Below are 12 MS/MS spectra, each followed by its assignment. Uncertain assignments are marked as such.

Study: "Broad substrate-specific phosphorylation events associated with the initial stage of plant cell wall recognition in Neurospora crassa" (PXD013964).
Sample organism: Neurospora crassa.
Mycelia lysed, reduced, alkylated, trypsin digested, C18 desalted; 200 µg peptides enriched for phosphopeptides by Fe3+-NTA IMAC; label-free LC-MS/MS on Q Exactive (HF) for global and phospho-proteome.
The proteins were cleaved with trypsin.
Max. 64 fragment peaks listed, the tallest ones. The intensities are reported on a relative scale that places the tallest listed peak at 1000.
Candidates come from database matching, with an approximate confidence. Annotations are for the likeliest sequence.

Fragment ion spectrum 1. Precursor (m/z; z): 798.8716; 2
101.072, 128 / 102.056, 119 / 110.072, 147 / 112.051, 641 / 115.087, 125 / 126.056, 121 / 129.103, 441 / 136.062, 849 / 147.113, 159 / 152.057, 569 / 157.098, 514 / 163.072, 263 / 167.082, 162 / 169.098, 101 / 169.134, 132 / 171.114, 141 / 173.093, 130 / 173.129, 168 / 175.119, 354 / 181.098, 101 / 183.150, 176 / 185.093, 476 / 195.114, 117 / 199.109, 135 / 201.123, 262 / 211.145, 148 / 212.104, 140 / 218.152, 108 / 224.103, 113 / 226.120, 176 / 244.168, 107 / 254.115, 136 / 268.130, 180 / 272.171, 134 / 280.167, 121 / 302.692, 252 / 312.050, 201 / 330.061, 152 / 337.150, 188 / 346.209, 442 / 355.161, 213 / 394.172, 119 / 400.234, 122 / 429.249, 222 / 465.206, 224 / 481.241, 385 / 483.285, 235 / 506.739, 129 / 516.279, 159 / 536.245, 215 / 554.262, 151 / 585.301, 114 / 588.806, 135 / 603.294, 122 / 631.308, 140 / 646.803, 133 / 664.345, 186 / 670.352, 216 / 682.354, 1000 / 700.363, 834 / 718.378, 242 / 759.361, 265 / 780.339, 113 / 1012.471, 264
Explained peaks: -
Possible identities: no peptide assigned

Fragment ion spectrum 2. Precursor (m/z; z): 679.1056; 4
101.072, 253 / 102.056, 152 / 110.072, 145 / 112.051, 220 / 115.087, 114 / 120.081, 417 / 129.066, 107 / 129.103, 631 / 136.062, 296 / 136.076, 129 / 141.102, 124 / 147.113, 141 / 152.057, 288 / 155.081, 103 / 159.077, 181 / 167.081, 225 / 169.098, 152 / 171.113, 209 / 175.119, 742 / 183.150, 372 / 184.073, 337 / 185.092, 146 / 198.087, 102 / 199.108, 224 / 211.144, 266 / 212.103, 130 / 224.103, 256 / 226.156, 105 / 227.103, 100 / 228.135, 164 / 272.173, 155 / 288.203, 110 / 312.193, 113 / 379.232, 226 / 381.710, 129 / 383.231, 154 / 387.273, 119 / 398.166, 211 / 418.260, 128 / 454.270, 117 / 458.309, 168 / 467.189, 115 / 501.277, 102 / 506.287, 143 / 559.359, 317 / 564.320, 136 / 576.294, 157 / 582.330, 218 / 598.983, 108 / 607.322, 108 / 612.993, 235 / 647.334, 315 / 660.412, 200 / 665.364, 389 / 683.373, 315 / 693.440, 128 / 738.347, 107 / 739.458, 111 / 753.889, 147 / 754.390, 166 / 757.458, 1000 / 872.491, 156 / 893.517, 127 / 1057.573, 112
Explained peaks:
175.119 → y1
288.203 → y2
387.273 → y3
458.309 → y4
559.359 → y5
660.412 → y6
757.458 → y7
379.232 → y7++
872.491 → y8
1057.573 → y11
199.108 → b2
312.193 → b3
383.231 → b4
454.270 → b5
582.330 → b7
683.373 → b8
893.517 → b10
739.458 → y7-H2O
564.320 → b7-H2O
665.364 → b8-H2O
171.113 → a2
212.103 → PGG internal
398.166 → PGGAD internal
101.072 → Q immonium
Possible identities:
#1 TPIAAGATPIVQSALS(+79.97)PGGADPTTAVLR isolated at M+1 65%
#2 TPIAAGATPIVQS(+79.97)ALSPGGADPTTAVLR isolated at M+1 30%

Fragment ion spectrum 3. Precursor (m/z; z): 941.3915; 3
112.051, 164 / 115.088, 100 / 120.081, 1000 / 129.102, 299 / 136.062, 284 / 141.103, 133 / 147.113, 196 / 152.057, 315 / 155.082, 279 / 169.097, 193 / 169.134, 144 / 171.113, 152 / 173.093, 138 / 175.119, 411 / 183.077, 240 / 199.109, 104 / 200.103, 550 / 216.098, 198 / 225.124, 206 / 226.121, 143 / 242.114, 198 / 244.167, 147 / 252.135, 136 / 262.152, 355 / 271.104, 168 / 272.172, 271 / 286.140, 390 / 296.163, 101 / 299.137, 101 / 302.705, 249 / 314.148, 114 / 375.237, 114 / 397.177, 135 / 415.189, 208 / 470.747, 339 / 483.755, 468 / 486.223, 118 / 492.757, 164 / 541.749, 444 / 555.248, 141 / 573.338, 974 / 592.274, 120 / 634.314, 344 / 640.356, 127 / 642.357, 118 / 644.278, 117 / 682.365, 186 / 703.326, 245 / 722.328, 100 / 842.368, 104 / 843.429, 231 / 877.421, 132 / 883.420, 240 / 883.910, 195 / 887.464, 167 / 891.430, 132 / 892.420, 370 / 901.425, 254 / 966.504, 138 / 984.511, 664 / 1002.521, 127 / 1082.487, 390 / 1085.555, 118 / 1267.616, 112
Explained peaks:
175.119 → y1
262.152 → y2
375.237 → y3
573.338 → y5
1082.487 → y10
541.749 → y10++
592.274 → y11++
200.103 → b2
314.148 → b3
415.189 → b4
642.357 → y6-H3PO4
722.328 → y6-H2O
887.464 → y9-H3PO4
984.511 → y10-H3PO4
492.757 → y10-H3PO4++
1085.555 → y11-H3PO4
183.077 → b2-NH3
397.177 → b4-H2O
555.248 → b6-H2O
155.082 → PG internal
171.113 → TP-CO internal
173.093 → AT internal
199.109 → TP internal
216.098 → NT internal
242.114 → PGS internal
120.081 → F immonium
Possible identities:
#1 AQNTGTSTGS(+79.97)FGSGSFATPGSTS(+79.97)PTLSR isolated at M+1 20%
#2 AQNTGTS(+79.97)TGSFGSGSFATPGSTS(+79.97)PTLSR isolated at M+1 20%
#3 AQNTGTSTGSFGSGS(+79.97)FATPGSTS(+79.97)PTLSR isolated at M+1 15%
#4 AQNTGTST(+79.97)GSFGSGSFATPGSTS(+79.97)PTLSR isolated at M+1 10%

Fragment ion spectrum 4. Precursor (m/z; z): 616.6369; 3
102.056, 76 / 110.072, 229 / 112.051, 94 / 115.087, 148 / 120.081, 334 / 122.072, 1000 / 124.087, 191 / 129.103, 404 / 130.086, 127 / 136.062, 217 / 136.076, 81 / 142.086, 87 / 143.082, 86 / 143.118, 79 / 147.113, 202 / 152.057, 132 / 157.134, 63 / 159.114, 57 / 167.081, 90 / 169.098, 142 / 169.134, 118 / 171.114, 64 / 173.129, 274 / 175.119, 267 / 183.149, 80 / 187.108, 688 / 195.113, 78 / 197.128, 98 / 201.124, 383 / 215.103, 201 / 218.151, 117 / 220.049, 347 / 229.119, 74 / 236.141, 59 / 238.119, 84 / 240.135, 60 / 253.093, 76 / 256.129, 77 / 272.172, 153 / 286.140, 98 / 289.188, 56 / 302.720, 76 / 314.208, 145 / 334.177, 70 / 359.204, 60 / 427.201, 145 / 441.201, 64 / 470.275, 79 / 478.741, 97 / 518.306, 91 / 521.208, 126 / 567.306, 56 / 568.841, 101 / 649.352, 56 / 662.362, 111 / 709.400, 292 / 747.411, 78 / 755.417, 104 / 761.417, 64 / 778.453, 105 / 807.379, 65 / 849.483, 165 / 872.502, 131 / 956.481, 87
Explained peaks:
175.119 → y1
470.275 → y4
649.352 → y11++
747.411 → y13++
709.400 → y6-H2O
256.129 → b3-H3PO4
102.056 → E immonium
Possible identities:
#1 ATT(+79.97)PVDADRLKEPPTR isolated at M+1 30%
#2 AT(+79.97)TPVDADRLKEPPTR isolated at M+1 10%

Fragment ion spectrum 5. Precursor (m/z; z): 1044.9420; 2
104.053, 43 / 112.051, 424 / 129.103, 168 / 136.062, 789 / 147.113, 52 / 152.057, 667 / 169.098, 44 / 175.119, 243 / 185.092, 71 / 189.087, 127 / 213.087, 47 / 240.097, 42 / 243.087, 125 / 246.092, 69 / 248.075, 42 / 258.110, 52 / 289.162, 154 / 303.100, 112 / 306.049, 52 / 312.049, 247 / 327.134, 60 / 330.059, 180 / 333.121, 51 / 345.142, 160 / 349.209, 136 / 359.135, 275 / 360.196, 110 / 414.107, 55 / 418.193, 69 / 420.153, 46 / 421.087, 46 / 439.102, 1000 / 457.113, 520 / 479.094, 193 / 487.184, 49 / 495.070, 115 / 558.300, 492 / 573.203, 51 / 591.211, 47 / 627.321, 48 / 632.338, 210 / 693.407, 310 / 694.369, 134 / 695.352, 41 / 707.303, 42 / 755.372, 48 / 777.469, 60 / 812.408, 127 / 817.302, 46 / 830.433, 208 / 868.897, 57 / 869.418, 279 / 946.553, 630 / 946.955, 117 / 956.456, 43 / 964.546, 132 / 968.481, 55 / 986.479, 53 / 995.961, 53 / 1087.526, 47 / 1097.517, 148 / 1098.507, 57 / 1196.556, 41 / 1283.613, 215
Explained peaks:
175.119 → y1
289.162 → y2
360.196 → y3
558.300 → y5
189.087 → b2
707.303 → b7
627.321 → y6-H3PO4
812.408 → y9-H3PO4
869.418 → y10-H3PO4
1097.517 → y12-H3PO4
1283.613 → y14-H3PO4
258.110 → b3-H2O
345.142 → b4-H2O
591.211 → b6-NH3
333.121 → SMN internal
420.153 → SSMN internal
104.053 → M immonium
Possible identities:
#1 STSSMNVSVNNGGGAS(+79.97)PTANR isolated at M+1 98%

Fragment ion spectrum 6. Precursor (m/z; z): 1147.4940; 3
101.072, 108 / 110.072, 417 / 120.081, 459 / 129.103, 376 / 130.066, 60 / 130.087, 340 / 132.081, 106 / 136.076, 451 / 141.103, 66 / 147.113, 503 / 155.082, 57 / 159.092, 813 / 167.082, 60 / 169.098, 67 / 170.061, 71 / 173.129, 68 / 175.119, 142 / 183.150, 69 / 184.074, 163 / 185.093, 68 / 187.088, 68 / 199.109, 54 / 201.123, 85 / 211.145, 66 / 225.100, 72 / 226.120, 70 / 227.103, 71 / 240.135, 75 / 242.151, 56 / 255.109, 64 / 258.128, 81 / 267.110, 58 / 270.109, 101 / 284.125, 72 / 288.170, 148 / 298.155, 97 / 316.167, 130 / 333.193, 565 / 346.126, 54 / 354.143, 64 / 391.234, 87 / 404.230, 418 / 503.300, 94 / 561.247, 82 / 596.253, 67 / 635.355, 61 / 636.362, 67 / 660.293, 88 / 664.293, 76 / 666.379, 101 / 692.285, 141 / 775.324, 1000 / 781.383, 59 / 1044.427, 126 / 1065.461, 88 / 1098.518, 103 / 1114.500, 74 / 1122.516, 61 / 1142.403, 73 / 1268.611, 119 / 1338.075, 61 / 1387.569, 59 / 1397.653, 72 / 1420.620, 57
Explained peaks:
147.113 → y1
333.193 → y2
404.230 → y3
503.300 → y4
781.383 → y6
1098.518 → y9
1268.611 → y11
1397.653 → y12
561.247 → b5
692.285 → b6
1142.403 → b10
129.103 → y1-H2O
130.087 → y1-NH3
316.167 → y2-NH3
255.109 → b2-NH3
775.324 → b7-H3PO4
1044.427 → b10-H3PO4
596.253 → b11-H3PO4++
1065.461 → b20-H3PO4++
1338.075 → b25-H3PO4++
664.293 → a6
155.082 → PG internal
173.129 → SL-CO internal
201.123 → SL internal
225.100 → SH internal
242.151 → LQ internal
267.110 → HE internal
270.109 → PGD internal
346.126 → TED internal
354.143 → ESH internal
101.072 → Q immonium
110.072 → H immonium
120.081 → F immonium
136.076 → Y immonium
159.092 → W immonium
Possible identities:
#1 DRTGMMT(+79.97)PGDFASLQESHEGLSTEDYVAWK isolated at M+2 99%

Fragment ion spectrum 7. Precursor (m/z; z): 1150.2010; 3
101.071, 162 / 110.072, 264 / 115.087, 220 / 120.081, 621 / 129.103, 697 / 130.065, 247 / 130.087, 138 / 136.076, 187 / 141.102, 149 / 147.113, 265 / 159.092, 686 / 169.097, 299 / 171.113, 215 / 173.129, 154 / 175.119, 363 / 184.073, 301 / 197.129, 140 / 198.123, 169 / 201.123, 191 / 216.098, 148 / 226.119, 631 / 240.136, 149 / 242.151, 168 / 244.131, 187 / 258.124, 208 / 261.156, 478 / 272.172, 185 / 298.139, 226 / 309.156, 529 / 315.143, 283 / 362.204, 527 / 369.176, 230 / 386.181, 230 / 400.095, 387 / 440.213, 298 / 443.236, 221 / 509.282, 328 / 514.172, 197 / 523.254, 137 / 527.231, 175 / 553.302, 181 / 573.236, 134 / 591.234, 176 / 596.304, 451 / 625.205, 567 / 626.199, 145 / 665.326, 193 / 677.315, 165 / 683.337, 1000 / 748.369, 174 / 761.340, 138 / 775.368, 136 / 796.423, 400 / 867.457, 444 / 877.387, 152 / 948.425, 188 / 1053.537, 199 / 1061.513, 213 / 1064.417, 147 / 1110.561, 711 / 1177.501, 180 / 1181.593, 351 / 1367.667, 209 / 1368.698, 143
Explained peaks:
147.113 → y1
261.156 → y2
362.204 → y3
596.304 → y5
683.337 → y6
796.423 → y7
867.457 → y8
1053.537 → y9
1110.561 → y10
1181.593 → y11
1367.667 → y12
400.095 → b3
625.205 → b5
1064.417 → b10
1177.501 → b11
129.103 → y1-H2O
130.087 → y1-NH3
244.131 → y2-NH3
665.326 → y6-H2O
527.231 → b5-H3PO4
141.102 → PA-CO internal
169.097 → PA internal
171.113 → IG internal
173.129 → IS-CO internal
198.123 → PQ-CO internal
201.123 → IS internal
216.098 → TN internal
226.119 → PQ internal
242.151 → AIG internal
258.124 → AW internal
298.139 → PAE internal
315.143 → WAG internal
369.176 → PAEA internal
386.181 → AWAG internal
440.213 → PAEAA internal
523.254 → PQPAE internal
553.302 → PAEAAI internal
101.071 → Q immonium
120.081 → F immonium
159.092 → W immonium
Possible identities:
#1 MST(+79.97)PQPAEAAIGSSSGSGAVAAAWAGWAISSFTNK isolated at M+2 65%
#2 MS(+79.97)TPQPAEAAIGSSSGSGAVAAAWAGWAISSFTNK isolated at M+2 25%

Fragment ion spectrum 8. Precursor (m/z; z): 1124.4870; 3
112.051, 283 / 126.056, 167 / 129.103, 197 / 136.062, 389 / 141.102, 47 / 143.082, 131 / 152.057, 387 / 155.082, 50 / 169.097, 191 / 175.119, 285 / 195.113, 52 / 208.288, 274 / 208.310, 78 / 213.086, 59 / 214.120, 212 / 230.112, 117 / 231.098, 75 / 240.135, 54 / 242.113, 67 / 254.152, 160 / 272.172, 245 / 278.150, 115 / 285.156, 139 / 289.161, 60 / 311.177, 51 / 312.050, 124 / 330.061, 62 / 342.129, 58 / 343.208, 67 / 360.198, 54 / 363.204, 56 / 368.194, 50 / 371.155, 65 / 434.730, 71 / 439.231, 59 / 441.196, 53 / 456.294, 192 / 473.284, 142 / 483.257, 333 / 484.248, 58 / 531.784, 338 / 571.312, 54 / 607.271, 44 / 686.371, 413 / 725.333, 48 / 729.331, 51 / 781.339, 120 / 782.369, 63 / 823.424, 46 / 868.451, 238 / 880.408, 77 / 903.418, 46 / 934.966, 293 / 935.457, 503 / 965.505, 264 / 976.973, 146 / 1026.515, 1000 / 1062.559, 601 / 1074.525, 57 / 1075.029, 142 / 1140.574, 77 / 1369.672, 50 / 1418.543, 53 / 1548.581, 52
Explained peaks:
175.119 → y1
272.172 → y2
343.208 → y3
456.294 → y4
868.451 → y8
434.730 → y8++
965.505 → y9
483.257 → y9++
1062.559 → y10
531.784 → y10++
729.331 → y14++
143.082 → b2
214.120 → b3
285.156 → b4
439.231 → b6-H2O
363.204 → PPPA internal
607.271 → PPPAED internal
Possible identities:
#1 AAAAATQMS(+79.97)SKPDNSTATQS(+79.97)GGNPPPAEDLAPR isolated at M+2 15%
#2 AAAAATQMSS(+79.97)KPDNSTATQS(+79.97)GGNPPPAEDLAPR isolated at M+2 10%
#3 AAAAAT(+79.97)QMSSKPDNSTATQS(+79.97)GGNPPPAEDLAPR isolated at M+2 10%
#4 AAAAATQMSSKPDNS(+79.97)TATQS(+79.97)GGNPPPAEDLAPR isolated at M+2 5%

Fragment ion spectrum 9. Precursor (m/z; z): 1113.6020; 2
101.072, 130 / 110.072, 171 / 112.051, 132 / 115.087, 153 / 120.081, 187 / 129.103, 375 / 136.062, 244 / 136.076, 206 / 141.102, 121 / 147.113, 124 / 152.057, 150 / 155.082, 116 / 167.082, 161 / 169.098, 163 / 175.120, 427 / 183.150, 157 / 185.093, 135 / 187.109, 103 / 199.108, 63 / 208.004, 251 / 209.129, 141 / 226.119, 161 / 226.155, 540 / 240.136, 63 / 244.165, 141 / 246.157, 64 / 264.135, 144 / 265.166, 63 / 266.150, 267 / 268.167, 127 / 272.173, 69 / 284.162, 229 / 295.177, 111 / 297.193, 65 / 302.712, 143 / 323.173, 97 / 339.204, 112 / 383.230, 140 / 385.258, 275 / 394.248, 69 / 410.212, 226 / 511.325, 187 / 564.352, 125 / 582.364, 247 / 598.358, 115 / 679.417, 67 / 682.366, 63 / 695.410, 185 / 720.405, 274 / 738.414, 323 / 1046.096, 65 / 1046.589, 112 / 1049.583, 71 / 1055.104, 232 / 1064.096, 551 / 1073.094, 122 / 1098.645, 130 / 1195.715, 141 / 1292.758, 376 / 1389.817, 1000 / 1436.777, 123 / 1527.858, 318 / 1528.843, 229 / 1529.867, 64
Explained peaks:
175.120 → y1
385.258 → y3
1098.645 → y10
1195.715 → y11
598.358 → y11++
1292.758 → y12
1389.817 → y13
695.410 → y13++
226.155 → b2
511.325 → b5
582.364 → b6
209.129 → b2-NH3
295.177 → b3-H2O
394.248 → b4-H2O
564.352 → b6-H2O
738.414 → b8-H3PO4
167.082 → PS-H2O internal
169.098 → SV-H2O internal
185.093 → PS internal
187.109 → SV internal
266.150 → PSV-H2O internal
284.162 → PSV internal
383.230 → PSVV internal
Possible identities:
#1 KPSVVASS(+79.97)PPPPITTTSIPIR isolated at M+1 75%
#2 KPSVVAS(+79.97)SPPPPITTTSIPIR isolated at M+1 15%

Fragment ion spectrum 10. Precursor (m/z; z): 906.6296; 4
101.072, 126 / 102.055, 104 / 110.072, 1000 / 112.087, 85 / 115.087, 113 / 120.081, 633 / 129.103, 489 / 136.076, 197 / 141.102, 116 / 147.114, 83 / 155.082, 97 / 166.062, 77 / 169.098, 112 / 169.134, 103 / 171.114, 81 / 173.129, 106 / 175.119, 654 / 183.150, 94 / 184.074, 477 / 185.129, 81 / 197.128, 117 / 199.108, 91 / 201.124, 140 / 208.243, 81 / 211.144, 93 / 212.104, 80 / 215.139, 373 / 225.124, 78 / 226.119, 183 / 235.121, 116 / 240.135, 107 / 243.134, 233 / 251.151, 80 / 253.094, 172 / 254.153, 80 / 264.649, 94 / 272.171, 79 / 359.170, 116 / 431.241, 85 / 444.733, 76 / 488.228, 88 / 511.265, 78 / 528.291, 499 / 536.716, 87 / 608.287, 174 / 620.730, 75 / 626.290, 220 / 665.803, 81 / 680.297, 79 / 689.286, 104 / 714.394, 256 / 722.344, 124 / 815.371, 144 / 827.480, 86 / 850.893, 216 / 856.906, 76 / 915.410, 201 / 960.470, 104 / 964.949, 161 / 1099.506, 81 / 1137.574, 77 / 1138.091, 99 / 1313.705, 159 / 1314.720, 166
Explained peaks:
175.119 → y1
444.733 → y7++
243.134 → b2
689.286 → b11++
608.287 → y10-H3PO4++
665.803 → y11-H3PO4++
722.344 → y12-H3PO4++
815.371 → y14-H3PO4++
850.893 → y15-H3PO4++
915.410 → y16-H3PO4++
964.949 → y17-H3PO4++
225.124 → b2-H2O
680.297 → b11-H2O++
102.055 → a1
215.139 → a2
101.072 → Q immonium
110.072 → H immonium
112.087 → R-NH3 immonium
Possible identities:
#1 ELLHDEQEMHDAM(+15.99)VEAGEIDS(+79.97)EEEREALDR isolated at M+2 65%
#2 ELLHDEQEM(+15.99)HDAMVEAGEIDS(+79.97)EEEREALDR isolated at M+2 25%

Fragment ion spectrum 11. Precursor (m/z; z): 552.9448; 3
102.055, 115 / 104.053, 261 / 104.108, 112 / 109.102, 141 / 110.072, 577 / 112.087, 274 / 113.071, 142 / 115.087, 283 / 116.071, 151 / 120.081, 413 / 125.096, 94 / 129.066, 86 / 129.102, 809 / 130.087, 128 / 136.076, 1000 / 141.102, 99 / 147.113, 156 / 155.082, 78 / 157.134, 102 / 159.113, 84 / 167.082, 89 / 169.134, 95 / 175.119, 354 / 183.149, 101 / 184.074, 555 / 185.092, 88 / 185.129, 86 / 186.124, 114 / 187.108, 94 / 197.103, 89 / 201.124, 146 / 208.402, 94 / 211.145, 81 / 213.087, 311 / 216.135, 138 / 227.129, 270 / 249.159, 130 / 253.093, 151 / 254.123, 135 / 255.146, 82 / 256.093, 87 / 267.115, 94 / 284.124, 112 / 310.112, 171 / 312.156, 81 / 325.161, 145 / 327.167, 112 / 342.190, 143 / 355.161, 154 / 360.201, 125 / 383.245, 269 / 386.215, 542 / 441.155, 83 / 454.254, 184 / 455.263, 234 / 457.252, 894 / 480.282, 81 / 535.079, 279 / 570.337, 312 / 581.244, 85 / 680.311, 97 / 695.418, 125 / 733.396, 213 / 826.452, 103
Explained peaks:
116.071 → y1
386.215 → y4
457.252 → y5
570.337 → y6
733.396 → y7
216.135 → b2
255.146 → y2-NH3
826.452 → b8-H3PO4
342.190 → AGGR internal
104.053 → M immonium
112.087 → R-NH3 immonium
136.076 → Y immonium
Possible identities:
#1 SKS(+79.97)PSLLMYLAGGRP 75%
#2 SKSPS(+79.97)LLMYLAGGRP 20%

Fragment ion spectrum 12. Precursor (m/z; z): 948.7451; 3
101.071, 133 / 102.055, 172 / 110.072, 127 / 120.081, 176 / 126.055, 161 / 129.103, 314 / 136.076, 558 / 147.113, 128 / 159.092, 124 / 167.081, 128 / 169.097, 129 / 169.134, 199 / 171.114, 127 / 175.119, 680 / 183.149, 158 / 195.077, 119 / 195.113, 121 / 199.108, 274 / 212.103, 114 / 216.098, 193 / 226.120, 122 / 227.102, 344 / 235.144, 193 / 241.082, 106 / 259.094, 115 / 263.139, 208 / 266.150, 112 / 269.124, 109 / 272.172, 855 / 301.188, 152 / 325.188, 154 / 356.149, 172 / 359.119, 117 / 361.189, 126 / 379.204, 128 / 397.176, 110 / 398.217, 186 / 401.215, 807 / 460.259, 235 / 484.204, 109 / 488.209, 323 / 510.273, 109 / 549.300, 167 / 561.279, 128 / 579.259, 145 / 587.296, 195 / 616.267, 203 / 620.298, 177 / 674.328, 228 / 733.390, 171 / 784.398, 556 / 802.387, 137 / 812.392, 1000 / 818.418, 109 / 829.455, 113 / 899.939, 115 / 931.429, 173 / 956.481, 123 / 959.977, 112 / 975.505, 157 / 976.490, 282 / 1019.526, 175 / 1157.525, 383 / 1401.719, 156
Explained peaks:
175.119 → y1
401.215 → y3
587.296 → y4
674.328 → y5
802.387 → y6
931.429 → y7
1157.525 → y9
263.139 → b2
235.144 → a2
356.149 → EEP internal
359.119 → DNE internal
484.204 → PEEQ internal
101.071 → Q immonium
102.055 → E immonium
136.076 → Y immonium
159.092 → W immonium
Possible identities:
#1 YVDNEIAVIS(+79.97)DEEEPEEQSWPER isolated at M+1 80%
#2 YVDN(+0.98)EIAVIS(+79.97)DEEEPEEQSWPER 5%